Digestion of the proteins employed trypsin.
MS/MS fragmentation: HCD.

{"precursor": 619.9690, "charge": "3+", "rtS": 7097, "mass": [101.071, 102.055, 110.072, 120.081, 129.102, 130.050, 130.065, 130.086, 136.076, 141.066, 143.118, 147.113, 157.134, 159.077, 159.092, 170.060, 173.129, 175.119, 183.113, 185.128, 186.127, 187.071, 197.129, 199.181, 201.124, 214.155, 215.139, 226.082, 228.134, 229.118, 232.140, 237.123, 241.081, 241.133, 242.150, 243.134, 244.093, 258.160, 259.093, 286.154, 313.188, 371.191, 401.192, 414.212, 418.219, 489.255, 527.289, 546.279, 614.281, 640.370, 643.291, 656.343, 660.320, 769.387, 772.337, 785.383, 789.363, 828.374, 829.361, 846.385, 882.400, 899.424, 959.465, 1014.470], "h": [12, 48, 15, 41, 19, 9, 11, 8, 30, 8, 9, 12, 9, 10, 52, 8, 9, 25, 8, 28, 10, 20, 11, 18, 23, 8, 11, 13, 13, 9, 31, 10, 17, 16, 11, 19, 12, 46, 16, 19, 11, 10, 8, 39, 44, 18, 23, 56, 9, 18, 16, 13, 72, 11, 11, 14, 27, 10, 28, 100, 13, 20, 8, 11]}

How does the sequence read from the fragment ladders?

The precursor's neutral mass is 1856.885 Da, given m/z 619.9690 and charge 3+.

y fragments, read from the C-terminus, starting with one water and one proton (19.018):
y1 175.119: +156.101 = R
y2 232.140: +57.021 = G
y3 418.219: +186.079 = W
y4 489.255: +71.036 = A
y5 546.279: +57.024 = G
y6 660.320: +114.041 = N
y7 789.363: +129.043 = E
y8 846.385: +57.022 = G
y9 959.465: +113.080 = L/I
MH+ minus the last y ion: 898.43 = a gap, left open

From the N-terminus, the b series, with one proton (1.007) as its origin:
b2 286.154: +285.147 = possibly E + R, or V + W
b3 414.212: +128.058 = Q
b5 656.343: +242.131 = possibly E + L/I, or K + N
b6 785.383: +129.040 = E
b7 899.424: +114.041 = N

Sequence with mass gaps: <gap 285.147>Q<gap 242.131>ENLGENGAWGR. Read L as L or I.

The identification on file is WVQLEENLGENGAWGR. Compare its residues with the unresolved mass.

WV accounts for the 285.147 gap (calc. 285.148).
LE accounts for the 242.131 gap (calc. 242.127).
Peptide mass: 1856.881 Da (calculated).

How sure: high, 99%
Fragment annotation:
* 175.119 = y1
* 232.140 = y2
* 418.219 = y3
* 489.255 = y4
* 546.279 = y5
* 660.320 = y6
* 789.363 = y7
* 846.385 = y8
* 959.465 = y9
* 286.154 = b2
* 414.212 = b3
* 656.343 = b5
* 785.383 = b6
* 899.424 = b7
* 401.192 = y3-NH3
* 643.291 = y6-NH3
* 772.337 = y7-NH3
* 828.374 = y8-H2O
* 829.361 = y8-NH3
* 882.400 = b7-NH3
* 258.160 = a2
* 159.077 = GE-CO internal
* 187.071 = GE internal
* 214.155 = QL-CO internal
* 215.139 = LE-CO internal
* 226.082 = EN-H2O internal
* 228.134 = VQ internal
* 241.081 = EE-H2O internal
* 242.150 = QL internal
* 243.134 = LE internal
* 244.093 = EN internal
* 259.093 = EE internal
* 371.191 = QLE internal
* 101.071 = immonium Q
* 102.055 = immonium E
* 159.092 = immonium W